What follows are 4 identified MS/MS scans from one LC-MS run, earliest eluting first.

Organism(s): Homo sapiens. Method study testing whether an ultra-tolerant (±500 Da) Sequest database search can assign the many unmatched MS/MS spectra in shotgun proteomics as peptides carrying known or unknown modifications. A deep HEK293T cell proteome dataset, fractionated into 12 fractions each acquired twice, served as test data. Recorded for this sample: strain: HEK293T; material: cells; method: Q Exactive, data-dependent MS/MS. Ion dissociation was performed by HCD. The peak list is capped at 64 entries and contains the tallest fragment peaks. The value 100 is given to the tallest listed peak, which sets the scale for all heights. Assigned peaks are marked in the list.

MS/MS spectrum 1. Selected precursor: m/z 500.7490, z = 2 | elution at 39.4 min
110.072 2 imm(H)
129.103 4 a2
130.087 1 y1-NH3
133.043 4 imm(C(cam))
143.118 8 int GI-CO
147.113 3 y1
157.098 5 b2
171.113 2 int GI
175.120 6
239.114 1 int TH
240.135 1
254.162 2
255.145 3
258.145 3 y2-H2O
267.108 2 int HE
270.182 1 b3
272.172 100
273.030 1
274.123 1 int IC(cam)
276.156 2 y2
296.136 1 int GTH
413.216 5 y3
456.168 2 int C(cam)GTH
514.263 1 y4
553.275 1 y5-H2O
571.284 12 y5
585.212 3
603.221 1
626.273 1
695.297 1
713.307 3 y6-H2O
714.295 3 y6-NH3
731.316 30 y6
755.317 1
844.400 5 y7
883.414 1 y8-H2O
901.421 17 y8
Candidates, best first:
1. VGIC(cam)GTHEK (almost certain)
Mods: carbamidomethylation on C4
Molecular formula: C41H69N13O14S

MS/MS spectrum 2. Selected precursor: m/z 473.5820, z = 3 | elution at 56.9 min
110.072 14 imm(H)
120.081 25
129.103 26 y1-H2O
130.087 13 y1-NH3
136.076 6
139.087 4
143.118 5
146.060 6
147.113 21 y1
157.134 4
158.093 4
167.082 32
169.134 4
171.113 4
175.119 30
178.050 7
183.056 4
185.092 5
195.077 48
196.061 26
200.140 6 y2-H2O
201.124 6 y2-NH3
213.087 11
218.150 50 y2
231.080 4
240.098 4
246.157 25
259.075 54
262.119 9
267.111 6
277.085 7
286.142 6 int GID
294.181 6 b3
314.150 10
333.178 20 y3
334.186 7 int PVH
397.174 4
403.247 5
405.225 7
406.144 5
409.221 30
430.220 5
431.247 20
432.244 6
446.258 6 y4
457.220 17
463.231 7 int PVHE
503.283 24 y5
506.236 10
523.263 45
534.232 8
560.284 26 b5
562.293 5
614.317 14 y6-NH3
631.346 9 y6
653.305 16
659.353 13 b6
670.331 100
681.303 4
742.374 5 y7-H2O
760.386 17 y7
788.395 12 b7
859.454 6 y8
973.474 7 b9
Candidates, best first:
1. PPVHEVEQGIDAK (almost certain)
Mods: none
Molecular formula: C62H99N17O21

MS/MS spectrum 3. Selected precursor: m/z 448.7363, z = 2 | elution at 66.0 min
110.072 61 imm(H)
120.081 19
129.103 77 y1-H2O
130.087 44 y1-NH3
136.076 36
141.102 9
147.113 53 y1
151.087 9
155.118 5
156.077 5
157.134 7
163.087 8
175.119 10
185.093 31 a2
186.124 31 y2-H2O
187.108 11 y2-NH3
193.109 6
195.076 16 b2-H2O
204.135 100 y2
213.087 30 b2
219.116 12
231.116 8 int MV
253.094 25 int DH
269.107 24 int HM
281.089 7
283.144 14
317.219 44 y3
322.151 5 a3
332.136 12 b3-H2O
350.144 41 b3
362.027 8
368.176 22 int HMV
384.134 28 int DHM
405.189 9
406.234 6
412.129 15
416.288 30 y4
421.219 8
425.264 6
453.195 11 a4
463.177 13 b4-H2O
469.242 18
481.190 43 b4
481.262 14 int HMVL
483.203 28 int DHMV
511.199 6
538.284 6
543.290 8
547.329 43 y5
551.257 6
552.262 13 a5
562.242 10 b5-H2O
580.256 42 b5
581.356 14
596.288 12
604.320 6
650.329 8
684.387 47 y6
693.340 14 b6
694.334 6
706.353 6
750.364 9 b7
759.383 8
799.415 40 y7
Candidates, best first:
1. PDHMVLGK (almost certain)
Mods: none
Molecular formula: C39H65N11O11S

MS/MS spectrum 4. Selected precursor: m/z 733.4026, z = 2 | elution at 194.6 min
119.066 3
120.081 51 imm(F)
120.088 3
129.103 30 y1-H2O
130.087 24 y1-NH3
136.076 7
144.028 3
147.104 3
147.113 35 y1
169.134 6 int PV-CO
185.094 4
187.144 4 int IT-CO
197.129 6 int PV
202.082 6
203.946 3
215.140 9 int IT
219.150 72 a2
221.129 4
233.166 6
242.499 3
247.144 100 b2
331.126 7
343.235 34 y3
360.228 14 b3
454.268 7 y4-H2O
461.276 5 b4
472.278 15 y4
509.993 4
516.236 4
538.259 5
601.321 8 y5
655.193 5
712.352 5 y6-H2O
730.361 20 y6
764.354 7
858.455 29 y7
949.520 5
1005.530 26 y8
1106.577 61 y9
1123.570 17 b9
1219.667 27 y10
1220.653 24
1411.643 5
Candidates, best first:
1. VFITFKEEEPVK (almost certain)
Mods: none
Molecular formula: C70H108N14O20